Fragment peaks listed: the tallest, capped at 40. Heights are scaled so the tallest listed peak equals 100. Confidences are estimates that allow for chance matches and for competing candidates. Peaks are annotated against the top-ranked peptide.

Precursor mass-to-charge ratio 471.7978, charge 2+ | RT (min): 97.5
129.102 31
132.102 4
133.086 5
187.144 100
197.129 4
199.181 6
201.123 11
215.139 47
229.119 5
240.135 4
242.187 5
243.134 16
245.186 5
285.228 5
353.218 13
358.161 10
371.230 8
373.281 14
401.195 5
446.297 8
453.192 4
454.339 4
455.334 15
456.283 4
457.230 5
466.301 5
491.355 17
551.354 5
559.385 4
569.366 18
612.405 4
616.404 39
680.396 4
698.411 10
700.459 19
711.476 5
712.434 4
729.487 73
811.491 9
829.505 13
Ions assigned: 132.102 -> y1 +I, 245.186 -> y2 +L, 373.281 -> y3 +K, 700.459 -> y6 +DIV, 829.505 -> y7 +E, 243.134 -> b2 +IE, 358.161 -> b3 +D, 698.411 -> b6 +IVK, 811.491 -> b7 +L, 454.339 -> y4-H2O, 680.396 -> b6-H2O, 215.139 -> a2, 456.283 -> internal DIVK, 457.230 -> internal EDIV
Candidate peptides:
- IEDIVKLI | 99%
Elemental formula: C44H79N9O13 | Monoisotopic mass: 941.5797 Da | Error: +1.4 ppm | Share of listed intensity explained: 29% | Bond coverage: 6 of 7 | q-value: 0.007 | Protein match: ATP-dependent DNA helicase Q1 (RECQL, P46063) | Order not fixed by the main ion series: I4-V5
Further peaks fit a co-eluting peptide: TLIGLSIKV/2 at m/z 472.31, with 446.297 -> y4, 559.385 -> y5, 616.404 -> y6, 729.487 -> y7

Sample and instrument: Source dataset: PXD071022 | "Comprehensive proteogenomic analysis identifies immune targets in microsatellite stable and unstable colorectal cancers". Sample species: Homo sapiens. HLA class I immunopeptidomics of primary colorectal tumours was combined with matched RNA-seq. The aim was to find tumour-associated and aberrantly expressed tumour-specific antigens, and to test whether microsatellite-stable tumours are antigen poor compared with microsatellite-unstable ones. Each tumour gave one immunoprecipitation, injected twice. Recorded for this sample: material: primary tumor tissue (large intestine); clinical group: mucinous adenocarcinoma; extract: HLA class I peptides (W6/32 immunoprecipitation). Proteolytic digestion was not part of the sample preparation. Measured on Orbitrap Ascend.